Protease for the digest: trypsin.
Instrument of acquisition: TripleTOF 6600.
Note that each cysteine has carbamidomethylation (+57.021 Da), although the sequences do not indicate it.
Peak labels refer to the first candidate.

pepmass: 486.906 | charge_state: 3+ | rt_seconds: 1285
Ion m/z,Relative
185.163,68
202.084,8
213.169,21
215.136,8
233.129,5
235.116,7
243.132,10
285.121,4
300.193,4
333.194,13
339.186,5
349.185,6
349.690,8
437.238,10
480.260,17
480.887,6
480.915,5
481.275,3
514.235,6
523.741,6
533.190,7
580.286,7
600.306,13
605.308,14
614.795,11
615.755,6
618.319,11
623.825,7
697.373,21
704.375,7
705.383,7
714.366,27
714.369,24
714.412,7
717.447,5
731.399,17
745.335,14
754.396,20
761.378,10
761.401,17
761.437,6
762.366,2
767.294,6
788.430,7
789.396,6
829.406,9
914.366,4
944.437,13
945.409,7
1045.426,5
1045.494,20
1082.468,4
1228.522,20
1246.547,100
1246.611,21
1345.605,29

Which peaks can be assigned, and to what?
185.163 a2 | 202.084 internal SN | 235.116 internal PH | 300.193 b3 | 333.194 y2 | 349.185 y5-NH3^2+ | 480.260 y3 | 480.915 prec-H2O^3+ | 514.235 y8-H2O^2+ | 600.306 y4-NH3 | 714.369 y5 | 745.335 b7 | 829.406 y6 | 944.437 y7 | 1045.494 y8 | 1228.522 y10-H2O | 1246.547 y10 | 1345.605 y11

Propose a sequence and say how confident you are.
IVSNTDDPHFWK - near certain

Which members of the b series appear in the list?
b3 and b7.

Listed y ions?
y2, y3, y5, y6, y7, y8, y10 and y11.

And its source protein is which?
Desmoplakin SH3 domain-containing protein (T265_11024, A0A074ZZ02), residues 95 to 106 (not unique: other genes encoding it, 1).

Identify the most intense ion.
The identity of the m/z 1246.547 peak is y10: the last 10 residues (SNTDDPHFWK), charge 1+.